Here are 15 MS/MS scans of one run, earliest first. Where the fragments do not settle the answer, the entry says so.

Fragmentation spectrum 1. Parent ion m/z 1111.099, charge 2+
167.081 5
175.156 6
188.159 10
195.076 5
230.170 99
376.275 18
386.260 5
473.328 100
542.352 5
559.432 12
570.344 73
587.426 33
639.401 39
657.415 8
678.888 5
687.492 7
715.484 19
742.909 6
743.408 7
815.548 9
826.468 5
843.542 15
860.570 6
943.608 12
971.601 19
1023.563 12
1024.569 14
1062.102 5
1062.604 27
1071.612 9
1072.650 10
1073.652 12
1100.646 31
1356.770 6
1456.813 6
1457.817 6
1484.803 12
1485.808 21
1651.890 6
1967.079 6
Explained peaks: y2 at 473.328, tag ion at 230.170, y4-98 at 639.401, b1 at 587.426, b5 at 1100.646, b9+i at 1485.808, b4 at 971.601, b2 at 715.484, y1 at 376.275, b3 at 843.542, y8-98+i at 1024.569, a4 at 943.608, y8-98 at 1023.563, b9 at 1484.803, a1 at 559.432, a5+i at 1073.652, a5 at 1072.650, a3 at 815.548, b9^2+i at 743.408, a2 at 687.492, a9+i at 1457.817, a9 at 1456.813, b9^2 at 742.909, y3-98 at 542.352, precursor-98^2 at 1062.102
What it could be:
1. (+229.16)-K(+229.16)QQQEPTGEPS(+79.97)PK(+229.16), firm

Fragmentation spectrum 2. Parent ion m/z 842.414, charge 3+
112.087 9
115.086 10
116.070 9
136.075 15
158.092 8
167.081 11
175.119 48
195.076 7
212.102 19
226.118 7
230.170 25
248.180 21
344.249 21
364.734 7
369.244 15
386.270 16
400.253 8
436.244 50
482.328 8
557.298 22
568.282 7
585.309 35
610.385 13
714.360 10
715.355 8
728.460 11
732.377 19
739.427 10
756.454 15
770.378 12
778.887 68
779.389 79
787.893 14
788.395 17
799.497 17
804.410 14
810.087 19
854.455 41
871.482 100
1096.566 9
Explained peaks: b5 at 871.482, y13-98^2+i at 779.389, y13-98^2 at 778.887, b5^2 at 436.244, y1 at 175.119, b5-17 at 854.455, y5 at 585.309, tag ion at 230.170, y9^2 at 557.298, int(PN) at 212.102, y6 at 732.377, b1 at 386.270, Y immonium at 136.075, b4 at 756.454, b3-17 at 610.385, a4 at 728.460, b4-17 at 739.427, R-17 immonium at 112.087, y9-17 at 1096.566, y1-17 at 158.092, b2-17 at 482.328, y6-17 at 715.355, int(PQ) at 226.118, y5-17 at 568.282
What it could be:
1. (+229.16)-RLQEDPNYS(+79.97)PQRFPNAQR, good

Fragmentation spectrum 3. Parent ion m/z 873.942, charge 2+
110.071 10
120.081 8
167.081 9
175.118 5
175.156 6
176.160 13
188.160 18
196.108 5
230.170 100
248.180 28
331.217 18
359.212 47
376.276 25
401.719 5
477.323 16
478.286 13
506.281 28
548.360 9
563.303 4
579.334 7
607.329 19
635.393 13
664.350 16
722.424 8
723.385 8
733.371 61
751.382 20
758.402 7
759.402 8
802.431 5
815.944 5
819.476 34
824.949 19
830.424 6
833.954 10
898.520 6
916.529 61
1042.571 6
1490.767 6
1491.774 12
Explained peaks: tag ion at 230.170, b5-98 at 733.371, y7 at 916.529, b1 at 359.212, y6 at 819.476, b2 at 506.281, y1 at 376.276, b3 at 607.329, precursor-98^2 at 824.949, a1 at 331.217, y2 at 477.323, b4 at 664.350, a2 at 478.286, y4 at 635.393, y3 at 548.360, F immonium at 120.081, y5 at 722.424, a3 at 579.334, b6-98 at 830.424, y7-18 at 898.520, y9-98 at 1042.571
What it could be:
1. (+229.16)-EFTGS(+79.97)PPSSATK(+229.16), firm

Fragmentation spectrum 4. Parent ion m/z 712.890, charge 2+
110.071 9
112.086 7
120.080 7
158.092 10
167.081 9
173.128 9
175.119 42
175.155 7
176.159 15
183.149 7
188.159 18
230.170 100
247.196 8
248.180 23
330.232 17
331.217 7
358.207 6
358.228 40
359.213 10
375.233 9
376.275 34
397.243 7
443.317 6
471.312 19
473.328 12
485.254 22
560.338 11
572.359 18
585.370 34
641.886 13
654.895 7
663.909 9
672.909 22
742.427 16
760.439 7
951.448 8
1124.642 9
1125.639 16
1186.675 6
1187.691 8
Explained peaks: tag ion at 230.170, y1 at 175.119, b1 at 358.228, y5 at 585.370, b2 at 471.312, b3 at 572.359, a1 at 330.232, b5-98 at 742.427, y1-17 at 158.092, y3 at 375.233, R-17 immonium at 112.086, y3-17 at 358.207, a2 at 443.317
What it could be:
1. (+229.16)-QITTS(+79.97)PITVR, good
2. (+229.16)-QITT(+79.97)SPITVR, speculative

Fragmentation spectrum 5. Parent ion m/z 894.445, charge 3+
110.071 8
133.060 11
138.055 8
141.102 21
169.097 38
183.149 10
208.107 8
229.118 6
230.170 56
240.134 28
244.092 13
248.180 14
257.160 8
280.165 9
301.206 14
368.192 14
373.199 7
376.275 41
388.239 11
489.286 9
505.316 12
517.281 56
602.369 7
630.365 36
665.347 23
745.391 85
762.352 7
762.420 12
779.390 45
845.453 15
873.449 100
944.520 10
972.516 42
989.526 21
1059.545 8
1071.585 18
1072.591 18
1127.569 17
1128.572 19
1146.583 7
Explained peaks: b6 at 873.449, b5 at 745.391, tag ion at 230.170, b3 at 517.281, y4 at 779.390, b7 at 972.516, y1 at 376.275, int(PA) at 169.097, b4 at 630.365, int(PAA) at 240.134, y3 at 665.347, int(PA-28) at 141.102, y6 at 989.526, b8+i at 1072.591, b8 at 1071.585, a6 at 845.453, int(PAAQ) at 368.192, b1 at 301.206, int(DQ) at 244.092, y2 at 505.316, b2 at 388.239, a7 at 944.520, a3 at 489.286, a4 at 602.369, int(ID) at 229.118
What it could be:
1. (+229.16)-ASEIDQVVPAAQSS(+79.97)PINC(+57.02)EK(+229.16), fair
2. (+229.16)-ASEIDQVVPAAQS(+79.97)SPINC(+57.02)EK(+229.16), speculative

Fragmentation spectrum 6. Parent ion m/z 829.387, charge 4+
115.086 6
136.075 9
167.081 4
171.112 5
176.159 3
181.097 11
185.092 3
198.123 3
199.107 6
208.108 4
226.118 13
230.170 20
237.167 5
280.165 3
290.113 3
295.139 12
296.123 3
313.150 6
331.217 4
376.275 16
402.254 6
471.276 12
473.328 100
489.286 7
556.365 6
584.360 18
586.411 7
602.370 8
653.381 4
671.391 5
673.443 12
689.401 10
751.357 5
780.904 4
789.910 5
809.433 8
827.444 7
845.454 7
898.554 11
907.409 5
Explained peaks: y2 at 473.328, tag ion at 230.170, b4-18 at 584.360, y1 at 376.275, int(PQ) at 226.118, int(PQS-18) at 295.139, b3-18 at 471.276, y4 at 673.443, y6 at 898.554, int(PT-18) at 181.097, b5 at 689.401, Y immonium at 136.075, b4 at 602.370, b7-98 at 845.454, b3 at 489.286, y3 at 586.411, int(PQS) at 313.150, int(PT) at 199.107, b2 at 402.254, y2^2 at 237.167, b5-18 at 671.391, int(PT-28) at 171.112, int(PS-18) at 167.081, b1 at 331.217, int(PQ-28) at 198.123, int(PS) at 185.092
What it could be:
1. (+229.16)-TASISSS(+79.97)PSEGT(+79.97)PTVGSYGC(+57.02)TPQSLPK(+229.16), speculative
2. (+229.16)-TASISSS(+79.97)PSEGTPTVGSYGC(+57.02)T(+79.97)PQSLPK(+229.16), speculative
3. (+229.16)-TASISS(+79.97)SPSEGT(+79.97)PTVGSYGC(+57.02)TPQSLPK(+229.16), speculative
4. (+229.16)-TASISS(+79.97)SPSEGTPTVGSYGC(+57.02)T(+79.97)PQSLPK(+229.16), speculative

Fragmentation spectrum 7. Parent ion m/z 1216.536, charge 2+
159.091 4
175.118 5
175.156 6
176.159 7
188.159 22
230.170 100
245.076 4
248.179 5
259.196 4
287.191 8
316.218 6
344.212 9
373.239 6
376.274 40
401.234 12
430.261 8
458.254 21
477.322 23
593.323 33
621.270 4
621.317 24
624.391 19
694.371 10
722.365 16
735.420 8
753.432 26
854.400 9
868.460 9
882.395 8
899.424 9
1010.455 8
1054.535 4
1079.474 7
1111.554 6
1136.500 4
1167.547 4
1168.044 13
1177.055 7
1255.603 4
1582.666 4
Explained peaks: tag ion at 230.170, y1 at 376.274, a5 at 593.323, y4 at 753.432, b5 at 621.317, y2 at 477.322, b4 at 458.254, y3 at 624.391, b6 at 722.365, b3 at 401.234, a6 at 694.371, a7 at 854.400, b2 at 344.212, y5 at 868.460, b1 at 287.191, b7 at 882.395, a4 at 430.261, y4-18 at 735.420, b8 at 1010.455, b9-98 at 1079.474, a3 at 373.239, y7 at 1111.554, a2 at 316.218, precursor-98^2 at 1167.547, a1 at 259.196, y6 at 1054.535, int(DE) at 245.076, y9 at 1255.603, W immonium at 159.091, b10-98 at 1136.500
What it could be:
1. (+229.16)-GGGGYTC(+57.02)QS(+79.97)GSGWDEFTK(+229.16), good

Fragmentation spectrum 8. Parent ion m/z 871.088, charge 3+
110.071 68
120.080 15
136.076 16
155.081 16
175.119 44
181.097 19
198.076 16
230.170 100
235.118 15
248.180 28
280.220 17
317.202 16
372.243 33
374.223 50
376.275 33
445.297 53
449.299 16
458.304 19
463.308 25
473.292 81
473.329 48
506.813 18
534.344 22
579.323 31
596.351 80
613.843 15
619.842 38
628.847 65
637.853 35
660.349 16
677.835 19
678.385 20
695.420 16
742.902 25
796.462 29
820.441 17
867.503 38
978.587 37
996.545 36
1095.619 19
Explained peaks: tag ion at 230.170, y5-64 at 596.351, y1 at 175.119, y8-64 at 867.503, y9-64 at 996.545, b3-98^2 at 372.243, y7-64 at 796.462, y10-64 at 1095.619, b8-98^2 at 677.835, y6-64 at 695.420, y5 at 660.349
What it could be:
1. (+229.16)-K(+229.16)SS(+79.97)TVS(+79.97)EDVEATVPM(+15.99)LQR, speculative
2. (+229.16)-K(+229.16)SS(+79.97)TVSEDVEAT(+79.97)VPM(+15.99)LQR, speculative
3. (+229.16)-K(+229.16)S(+79.97)STVS(+79.97)EDVEATVPM(+15.99)LQR, speculative
4. (+229.16)-K(+229.16)SS(+79.97)T(+79.97)VSEDVEATVPM(+15.99)LQR, speculative

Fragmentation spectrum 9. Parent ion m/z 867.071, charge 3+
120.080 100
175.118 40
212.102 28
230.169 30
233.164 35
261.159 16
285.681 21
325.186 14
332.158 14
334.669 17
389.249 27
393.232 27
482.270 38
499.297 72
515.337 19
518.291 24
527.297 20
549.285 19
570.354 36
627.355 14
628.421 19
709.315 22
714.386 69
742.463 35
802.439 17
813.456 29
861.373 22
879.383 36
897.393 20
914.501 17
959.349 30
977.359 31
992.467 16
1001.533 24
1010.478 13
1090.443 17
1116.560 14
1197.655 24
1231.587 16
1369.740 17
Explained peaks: F immonium at 120.080, y4 at 499.297, y6 at 714.386, y1 at 175.118, y4-17 at 482.270, int(IF-28) at 233.164, b6-18 at 977.359, tag ion at 230.169, y7 at 813.456, int(PN) at 212.102, b1 at 393.232, y9 at 1001.533, b4-98 at 709.315, b6-98 at 897.393, b3-98 at 549.285, b7-18 at 1090.443, y8 at 914.501, y11 at 1231.587, int(IF) at 261.159, int(PNL) at 325.186, y10 at 1116.560, y5 at 627.355, b7-98 at 1010.478
What it could be:
1. (+229.16)-YSS(+79.97)C(+57.02)STIFLDDSTVSQPNLR, tentative
2. (+229.16)-YS(+79.97)SC(+57.02)STIFLDDSTVSQPNLR, tentative
3. (+229.16)-YSSC(+57.02)S(+79.97)TIFLDDSTVSQPNLR, speculative

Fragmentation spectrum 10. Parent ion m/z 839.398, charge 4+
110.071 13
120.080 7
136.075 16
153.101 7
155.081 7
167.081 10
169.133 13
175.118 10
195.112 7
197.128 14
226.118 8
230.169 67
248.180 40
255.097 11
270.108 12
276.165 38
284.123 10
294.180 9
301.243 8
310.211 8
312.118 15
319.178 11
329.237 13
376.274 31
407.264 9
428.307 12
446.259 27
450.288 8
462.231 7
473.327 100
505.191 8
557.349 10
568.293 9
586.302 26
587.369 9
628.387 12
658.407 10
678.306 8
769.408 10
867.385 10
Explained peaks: y2 at 473.327, tag ion at 230.169, y1 at 376.274, b2-98 at 446.259, Y immonium at 136.075, int(PGD) at 270.108, int(EPG) at 284.123, y4 at 658.407, b5 at 867.385, b5-98 at 769.408, F immonium at 120.080
What it could be:
1. (+229.16)-FS(+79.97)PPEPGDTPTDEPDALYVAC(+57.02)QGQPK(+229.16), tentative

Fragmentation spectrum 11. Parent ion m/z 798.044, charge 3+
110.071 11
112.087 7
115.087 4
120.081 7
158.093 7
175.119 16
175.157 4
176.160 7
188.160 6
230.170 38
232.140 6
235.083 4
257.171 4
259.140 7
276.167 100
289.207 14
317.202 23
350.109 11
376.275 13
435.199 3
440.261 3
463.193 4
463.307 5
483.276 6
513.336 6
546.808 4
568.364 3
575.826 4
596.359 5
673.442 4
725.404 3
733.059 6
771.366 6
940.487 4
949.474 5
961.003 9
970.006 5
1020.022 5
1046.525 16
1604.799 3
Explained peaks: y2 at 276.167, tag ion at 230.170, b1 at 317.202, y10 at 1046.525, y1 at 175.119, a1 at 289.207, y2-17 at 259.140, F immonium at 120.081, y1-17 at 158.093, R-17 immonium at 112.087, b3-98 at 483.276, y9 at 949.474, b4-98 at 596.359, b5-98 at 725.404
What it could be:
1. (+229.16)-SPS(+79.97)LES(+79.97)LSRPPSLGFGDTR, tentative
2. (+229.16)-SPS(+79.97)LESLS(+79.97)RPPSLGFGDTR, tentative

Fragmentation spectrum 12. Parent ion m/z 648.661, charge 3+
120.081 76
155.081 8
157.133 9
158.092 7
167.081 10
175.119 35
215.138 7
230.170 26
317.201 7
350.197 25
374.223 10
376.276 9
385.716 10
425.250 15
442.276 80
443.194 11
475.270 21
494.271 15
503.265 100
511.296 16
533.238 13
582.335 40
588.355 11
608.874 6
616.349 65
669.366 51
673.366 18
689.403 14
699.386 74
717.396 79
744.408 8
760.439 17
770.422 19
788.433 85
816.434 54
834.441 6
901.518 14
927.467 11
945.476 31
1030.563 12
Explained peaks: b3 at 503.265, b6 at 788.433, y4 at 442.276, b5 at 717.396, F immonium at 120.081, b5-18 at 699.386, b4 at 616.349, y8-98 at 816.434, y7-98 at 669.366, y6-98 at 582.335, y1 at 175.119, y9-98 at 945.476, tag ion at 230.170, a3 at 475.270, b6-18 at 770.422, a6 at 760.439, y5-98 at 511.296, y4-17 at 425.250, a5 at 689.403, b7 at 901.518, b8 at 1030.563, a4 at 588.355, b2 at 374.223, int(PG) at 155.081, y1-17 at 158.092, int(LT) at 215.138, b1 at 317.201
What it could be:
1. (+229.16)-SGELTALEFSAS(+79.97)PGLR, firm

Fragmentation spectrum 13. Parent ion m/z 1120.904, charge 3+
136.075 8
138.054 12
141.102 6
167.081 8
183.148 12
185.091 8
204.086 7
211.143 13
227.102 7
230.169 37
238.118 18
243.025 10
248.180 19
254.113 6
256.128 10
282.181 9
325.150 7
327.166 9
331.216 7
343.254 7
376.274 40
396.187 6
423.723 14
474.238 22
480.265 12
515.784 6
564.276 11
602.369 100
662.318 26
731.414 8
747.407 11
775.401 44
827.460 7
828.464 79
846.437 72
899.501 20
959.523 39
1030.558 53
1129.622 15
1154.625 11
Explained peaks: y3 at 602.369, y5 at 828.464, b6 at 846.437, b8 at 1030.558, b5 at 775.401, y1 at 376.274, b7 at 959.523, tag ion at 230.169, b4 at 662.318, b2 at 474.238, y6 at 899.501, int(PAS-18) at 238.118, b9 at 1129.622, int(PL) at 211.143, int(PL-28) at 183.148, y9 at 1154.625, a5 at 747.407, int(PAS) at 256.128, int(PLA) at 282.181, int(PSAA) at 327.166, int(SP-18) at 167.081, int(SP) at 185.091, y4 at 731.414, int(PE) at 227.102, a1 at 331.216
What it could be:
1. (+229.16)-EDSTLALAVGSES(+79.97)PLATPASPSAAPEPEK(+229.16), speculative
2. (+229.16)-EDSTLALAVGSESPLATPAS(+79.97)PSAAPEPEK(+229.16), speculative
3. (+229.16)-EDSTLALAVGSESPLAT(+79.97)PASPSAAPEPEK(+229.16), speculative
4. (+229.16)-EDSTLALAVGS(+79.97)ESPLATPASPSAAPEPEK(+229.16), speculative

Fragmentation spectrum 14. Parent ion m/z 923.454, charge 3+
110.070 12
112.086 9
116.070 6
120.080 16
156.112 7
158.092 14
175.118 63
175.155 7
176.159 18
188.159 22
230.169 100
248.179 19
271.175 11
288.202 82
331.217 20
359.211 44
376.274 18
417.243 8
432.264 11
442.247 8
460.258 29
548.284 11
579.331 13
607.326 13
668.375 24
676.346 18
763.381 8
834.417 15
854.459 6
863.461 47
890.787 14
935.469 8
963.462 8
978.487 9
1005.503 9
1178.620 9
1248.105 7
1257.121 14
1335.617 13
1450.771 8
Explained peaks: tag ion at 230.169, y2 at 288.202, y1 at 175.118, y7 at 863.461, b1 at 359.211, b2 at 460.258, y9^2 at 668.375, a1 at 331.217, b4-98 at 676.346, F immonium at 120.080, b6-98 at 834.417, y1-17 at 158.092, precursor-98^3 at 890.787, b11-98 at 1335.617, a3 at 579.331, b3 at 607.326, a2 at 432.264, y4 at 548.284, y2-17 at 271.175, b15-98^2 at 1005.503, y8 at 978.487, R-17 immonium at 112.086, b7-98 at 963.462, b2-18 at 442.247, b5-98 at 763.381, y3 at 417.243, y10 at 1450.771, y13^2 at 854.459
What it could be:
1. (+229.16)-ETFS(+79.97)SAEGTVDK(+229.16)DTTIMELR, tentative
2. (+229.16)-ETFSS(+79.97)AEGTVDK(+229.16)DTTIMELR, tentative

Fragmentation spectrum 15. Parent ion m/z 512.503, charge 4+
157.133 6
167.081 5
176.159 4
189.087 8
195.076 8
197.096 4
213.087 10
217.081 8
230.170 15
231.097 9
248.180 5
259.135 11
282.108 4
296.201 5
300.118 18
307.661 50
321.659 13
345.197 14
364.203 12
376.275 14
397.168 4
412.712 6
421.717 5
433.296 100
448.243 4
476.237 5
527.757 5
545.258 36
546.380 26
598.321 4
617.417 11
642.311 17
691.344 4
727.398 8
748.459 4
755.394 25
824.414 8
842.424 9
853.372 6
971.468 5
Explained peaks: y2 at 433.296, b3-98 at 545.258, y3 at 546.380, b5-98 at 755.394, b4-98 at 642.311, tag ion at 230.170, y1 at 376.275, b1 at 345.197, y4 at 617.417, int(ET-18) at 213.087, b6-98 at 842.424, int(ET) at 231.097, int(SE) at 217.081, int(SE-28) at 189.087, b5 at 853.372, b7-98 at 971.468, b2 at 476.237, a2 at 448.243, y5 at 748.459
What it could be:
1. (+229.16)-DMS(+79.97)PLSETEMALGK(+229.16), firm

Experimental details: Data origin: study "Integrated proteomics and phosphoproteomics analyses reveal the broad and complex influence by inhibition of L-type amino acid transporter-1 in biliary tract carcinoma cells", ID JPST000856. Organism(s): Homo sapiens. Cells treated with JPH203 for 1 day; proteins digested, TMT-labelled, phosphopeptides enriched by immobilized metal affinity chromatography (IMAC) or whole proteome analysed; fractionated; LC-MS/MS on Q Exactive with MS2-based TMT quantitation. Enzyme used for proteolysis: trypsin. Measured on Q Exactive.